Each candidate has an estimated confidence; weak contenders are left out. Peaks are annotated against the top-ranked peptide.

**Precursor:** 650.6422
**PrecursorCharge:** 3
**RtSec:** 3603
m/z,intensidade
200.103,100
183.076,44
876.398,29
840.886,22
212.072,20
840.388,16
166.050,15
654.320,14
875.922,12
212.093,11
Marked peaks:
m/z 654.320: y6
m/z 840.388: y14(2+)
m/z 875.922: y15(2+) +A
m/z 200.103: b2 +AQ
m/z 183.076: b2-NH3
m/z 840.886: y14(2+) 13C
Peptide call: AQAPLWERDNDASSFSR
Probability correct: 60%

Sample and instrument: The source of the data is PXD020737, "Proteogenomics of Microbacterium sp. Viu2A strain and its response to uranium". Species sampled: Microbacterium sp. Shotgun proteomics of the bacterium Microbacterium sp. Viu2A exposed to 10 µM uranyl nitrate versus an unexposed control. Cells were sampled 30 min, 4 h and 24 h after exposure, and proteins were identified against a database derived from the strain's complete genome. Sample details: strain: Viu2A. The digestion used trypsin. What were the spectra measured on? Q Exactive HF.